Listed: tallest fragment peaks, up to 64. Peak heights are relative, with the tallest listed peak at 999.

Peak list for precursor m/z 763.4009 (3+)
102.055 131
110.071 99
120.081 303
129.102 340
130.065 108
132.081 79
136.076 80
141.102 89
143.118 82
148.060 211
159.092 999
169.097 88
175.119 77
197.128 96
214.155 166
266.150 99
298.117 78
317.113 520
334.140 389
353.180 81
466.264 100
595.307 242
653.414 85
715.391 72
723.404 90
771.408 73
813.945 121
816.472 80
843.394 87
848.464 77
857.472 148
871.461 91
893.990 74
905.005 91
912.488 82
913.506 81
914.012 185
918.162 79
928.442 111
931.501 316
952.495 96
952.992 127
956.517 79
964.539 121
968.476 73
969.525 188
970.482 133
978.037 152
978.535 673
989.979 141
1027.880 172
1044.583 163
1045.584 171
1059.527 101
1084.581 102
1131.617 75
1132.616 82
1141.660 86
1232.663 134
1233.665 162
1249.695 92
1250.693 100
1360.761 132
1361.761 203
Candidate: GINRVLYDISTKPPASIEWE
Assignment confidence: firm, 99%
Modified residues: none
Chemical formula: C104H162N26O32
Theoretical neutral mass: 2287.1848 Da
Intensity explained: 47%
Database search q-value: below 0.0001
Taxon: Akkermansia muciniphila
Matched peaks:
102.055 → Imm-E
136.076 → Imm-Y
143.118 → a(2)
148.060 → y(1)
159.092 → Imm-W
266.150 → PPA internal
334.140 → y(2)
353.180 → PPAS internal
466.264 → PPASI internal
595.307 → PPASIE internal
653.414 → b(6)
816.472 → b(7)
848.464 → b(16)-NH3++
905.005 → b(17)-NH3++
913.506 → b(17)++
928.442 → y(8)
931.501 → b(8)
969.525 → b(18)-NH3++
978.037 → b(18)++
1044.583 → b(9)
1045.584 → b(9) isotope
1131.617 → b(10)
1132.616 → b(10) isotope
1232.663 → b(11)
1233.665 → b(11) isotope
1360.761 → b(12)
1361.761 → b(12) isotope

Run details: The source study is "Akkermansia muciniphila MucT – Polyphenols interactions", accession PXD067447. The biological material was derived from Akkermansia muciniphila ATCC BAA-835. Experimental condition: strain: MucT (ATCC BAA-835); material: cells; medium: basal medium; treatment: vehicle control; time: 21 h. Cleavage enzyme: trypsin. Instrument: Orbitrap Exploris 480 (fragmentation by HCD).